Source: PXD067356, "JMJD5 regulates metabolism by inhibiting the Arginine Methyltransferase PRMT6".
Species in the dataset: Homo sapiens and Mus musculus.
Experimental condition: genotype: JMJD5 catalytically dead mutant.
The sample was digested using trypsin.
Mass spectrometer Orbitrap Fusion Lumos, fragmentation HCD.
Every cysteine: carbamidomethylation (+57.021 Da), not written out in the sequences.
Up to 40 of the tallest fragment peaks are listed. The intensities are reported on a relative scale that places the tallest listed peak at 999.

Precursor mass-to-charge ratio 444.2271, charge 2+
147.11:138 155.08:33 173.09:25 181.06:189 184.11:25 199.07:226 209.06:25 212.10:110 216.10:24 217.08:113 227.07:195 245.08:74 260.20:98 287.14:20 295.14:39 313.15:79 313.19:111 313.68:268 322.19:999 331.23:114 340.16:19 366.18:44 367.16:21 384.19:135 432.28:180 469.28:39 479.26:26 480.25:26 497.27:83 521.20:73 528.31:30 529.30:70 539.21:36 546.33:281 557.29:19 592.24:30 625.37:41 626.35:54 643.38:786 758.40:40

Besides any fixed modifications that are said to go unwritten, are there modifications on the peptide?
The answer is no.

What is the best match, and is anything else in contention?
EDPNTALK
Chance of being right: 0.99
Runners-up: none found

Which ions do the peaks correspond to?
y1	147.11
y2	260.20
y3	331.23
y4	432.28
y5	546.33
y6	643.38
y6++	322.19
y7	758.40
b2	245.08
y5-H2O	528.31
y5-NH3	529.30
y6-H2O	625.37
y6-NH3	626.35
y6-H2O++	313.19
y6-NH3++	313.68
b2-H2O	227.07
b5-H2O	539.21
a2	217.08
internal-TA-H2O	155.08
internal-TA	173.09
internal-PN-CO	184.11
internal-PN	212.10
internal-NT	216.10
internal-NTA	287.14
internal-PNT-H2O	295.14
internal-PNT	313.15
internal-PNTA	384.19
internal-PNTAL	497.27